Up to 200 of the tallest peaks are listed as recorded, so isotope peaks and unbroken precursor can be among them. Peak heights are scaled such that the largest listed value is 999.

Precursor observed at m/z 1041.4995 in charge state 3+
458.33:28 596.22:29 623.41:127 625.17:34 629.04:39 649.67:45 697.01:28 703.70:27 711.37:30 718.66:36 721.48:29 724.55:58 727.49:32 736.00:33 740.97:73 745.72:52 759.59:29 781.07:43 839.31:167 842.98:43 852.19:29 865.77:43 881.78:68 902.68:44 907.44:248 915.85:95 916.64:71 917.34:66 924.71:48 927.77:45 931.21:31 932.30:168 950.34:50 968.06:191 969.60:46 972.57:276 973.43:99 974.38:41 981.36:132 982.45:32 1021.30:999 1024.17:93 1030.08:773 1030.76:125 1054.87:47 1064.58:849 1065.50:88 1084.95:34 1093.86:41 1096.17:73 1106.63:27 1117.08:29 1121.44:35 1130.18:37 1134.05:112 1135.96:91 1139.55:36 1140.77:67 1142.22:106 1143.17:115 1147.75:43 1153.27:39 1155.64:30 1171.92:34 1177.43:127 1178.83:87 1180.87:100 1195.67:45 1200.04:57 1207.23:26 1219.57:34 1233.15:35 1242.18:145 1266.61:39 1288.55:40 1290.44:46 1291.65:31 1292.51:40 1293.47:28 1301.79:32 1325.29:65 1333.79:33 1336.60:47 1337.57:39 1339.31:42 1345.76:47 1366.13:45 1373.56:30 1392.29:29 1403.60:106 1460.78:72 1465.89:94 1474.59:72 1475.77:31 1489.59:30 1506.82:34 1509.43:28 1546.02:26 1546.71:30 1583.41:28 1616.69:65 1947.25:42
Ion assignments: 1021.30 b20-H2O++ | 1064.58 y10 | 1030.08 b20++ | 907.44 b18-H2O++ | 839.31 y7 | 981.36 b20-H3PO4++ | 1177.43 y11 | 623.41 y5 | 1142.22 y23++ | 1403.60 b12 | 1465.89 b29-H2O++ | 1065.50 y10 13C | 1616.69 b15 | 1325.29 y27-H3PO4++ | 1200.04 b24++ | 950.34 y9-NH3 | 924.71 b19-H3PO4++ | 1336.60 b27++ | 1093.86 b23-H3PO4++ | 1219.57 b10 | 1506.82 y15
First choice: IVYS[+79.9663]PSLEHIALAAAGGTNLPGADTTAEM[+15.9949]R (favoured); else IVYSPS[+79.9663]LEHIALAAAGGTNLPGADTTAEM[+15.9949]R (outside chance)

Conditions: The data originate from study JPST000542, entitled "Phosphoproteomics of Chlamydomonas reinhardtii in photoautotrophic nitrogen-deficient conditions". The study asks which phosphorylation events depend on the kinase TAR1 in Chlamydomonas reinhardtii under photoautotrophic nitrogen-deficient conditions with air containing 5% CO2. Wild type, the tar1-1 mutant and a third line (C1, probably a complemented line) were sampled at 0, 0.5 and 6 h, with four replicates each, for phosphoproteomics. Experimental condition: organism: Chlamydomonas reinhardtii; material: cells; genotype: wild type; medium: photoautotrophic, nitrogen-deficient, air with 5% CO2. The peptides come from proteins digested with trypsin. Tandem mass spectra were obtained on LTQ Orbitrap. The fragment scans are low resolution (about ±0.5 m/z).